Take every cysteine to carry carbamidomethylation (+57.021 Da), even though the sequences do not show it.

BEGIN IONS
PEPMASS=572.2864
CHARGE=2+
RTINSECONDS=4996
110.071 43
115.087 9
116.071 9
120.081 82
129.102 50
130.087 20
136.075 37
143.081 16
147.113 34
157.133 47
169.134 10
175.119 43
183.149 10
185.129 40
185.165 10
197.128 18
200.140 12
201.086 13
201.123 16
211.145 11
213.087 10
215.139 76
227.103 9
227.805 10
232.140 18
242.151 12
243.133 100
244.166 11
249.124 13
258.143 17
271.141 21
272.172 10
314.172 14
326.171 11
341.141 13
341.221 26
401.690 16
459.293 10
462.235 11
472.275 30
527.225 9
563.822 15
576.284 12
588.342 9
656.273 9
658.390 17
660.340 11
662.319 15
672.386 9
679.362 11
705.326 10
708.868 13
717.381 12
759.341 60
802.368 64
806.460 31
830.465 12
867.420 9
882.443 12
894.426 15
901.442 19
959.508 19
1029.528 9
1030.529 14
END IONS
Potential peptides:
1. LEVPENWEK 99%
Modifications: none
Explained intensity: 32%
Cleavages seen: 6 of 8
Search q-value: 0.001
Protein: Trimethylguanosine synthase (Tgs1, Q923W1)
Position in protein: 190-198
Precursor neutral mass: 1142.558 Da
Order taken from the database: L1-E2, W7-E8
Assignments: y1-H2O (129.10), y1-NH3 (130.09), y1 (147.11), a2 (215.14), b2 (243.13), y2-H2O (258.14), int EVP (326.17), y6++ (401.69), y3 (462.24), int PENW (527.23), y4 (576.28), y5 (705.33), y6 (802.37), y7 (901.44)

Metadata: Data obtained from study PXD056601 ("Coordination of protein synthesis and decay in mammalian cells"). Origin (species): Mus musculus. Proteins were cut into peptides with trypsin. Acquisition details: instrument Orbitrap Exploris 480, fragmentation HCD.